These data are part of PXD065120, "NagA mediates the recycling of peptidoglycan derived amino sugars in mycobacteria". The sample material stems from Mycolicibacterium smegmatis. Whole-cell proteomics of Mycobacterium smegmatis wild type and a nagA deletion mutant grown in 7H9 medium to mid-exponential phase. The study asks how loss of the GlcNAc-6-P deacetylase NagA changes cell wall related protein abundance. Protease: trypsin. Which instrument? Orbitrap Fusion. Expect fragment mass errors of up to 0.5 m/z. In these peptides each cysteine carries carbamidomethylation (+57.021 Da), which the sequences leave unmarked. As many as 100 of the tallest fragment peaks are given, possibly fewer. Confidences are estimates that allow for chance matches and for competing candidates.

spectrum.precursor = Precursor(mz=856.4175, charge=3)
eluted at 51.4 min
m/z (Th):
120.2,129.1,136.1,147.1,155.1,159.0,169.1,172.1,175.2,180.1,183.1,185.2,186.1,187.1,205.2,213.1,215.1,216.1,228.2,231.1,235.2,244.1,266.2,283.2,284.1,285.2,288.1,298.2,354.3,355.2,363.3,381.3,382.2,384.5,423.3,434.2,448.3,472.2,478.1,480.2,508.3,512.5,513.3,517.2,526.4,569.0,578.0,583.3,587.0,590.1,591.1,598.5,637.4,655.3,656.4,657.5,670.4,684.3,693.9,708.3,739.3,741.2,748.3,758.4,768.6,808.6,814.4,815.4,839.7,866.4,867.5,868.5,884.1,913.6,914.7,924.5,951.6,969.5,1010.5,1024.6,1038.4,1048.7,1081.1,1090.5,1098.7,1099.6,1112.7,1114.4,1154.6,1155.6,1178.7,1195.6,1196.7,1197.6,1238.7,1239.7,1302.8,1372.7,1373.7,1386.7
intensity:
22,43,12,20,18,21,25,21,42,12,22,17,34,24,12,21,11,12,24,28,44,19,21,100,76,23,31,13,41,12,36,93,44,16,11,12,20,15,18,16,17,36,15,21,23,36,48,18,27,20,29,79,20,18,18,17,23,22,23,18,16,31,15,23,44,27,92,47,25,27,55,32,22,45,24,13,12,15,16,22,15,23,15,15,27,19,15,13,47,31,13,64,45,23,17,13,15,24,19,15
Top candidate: LM(ox)AGHELVTEGFAPGQVGSSAMPHK
Chance of being right: 99%
Other candidates: -
Modified residues: oxidation on M2
Calculated monoisotopic mass: 2566.2308 Da
Precursor mass error: -0.1 ppm
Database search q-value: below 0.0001
Protein: Adenylosuccinate lyase (purB, A0R4I6)
Species: Mycolicibacterium smegmatis
Neutral mass: 2566.231 Da
Explained peaks: F immonium at 120.2, y1-H2O at 129.1, y1 at 147.1, y2-H2O at 266.2, y3-H2O at 363.3, y3 at 381.3, b5-H2O at 508.3, y4 at 512.5, y4 isotope at 513.3, b5 at 526.4, b11++ at 578.0, y5 at 583.3, y12++ at 598.5, b6-H2O at 637.4, b6 at 655.3, y6 at 670.4, b7 at 768.6, y8 at 814.4, y8 isotope at 815.4, b8 at 867.5, b8 isotope at 868.5, y9 at 913.6, y9 isotope at 914.7, y11 at 1098.7, y11 isotope at 1099.6, b11 at 1154.6, b11 isotope at 1155.6, y12-NH3 at 1178.7, y12 at 1195.6, y12 isotope at 1196.7, b13 at 1372.7, b13 isotope at 1373.7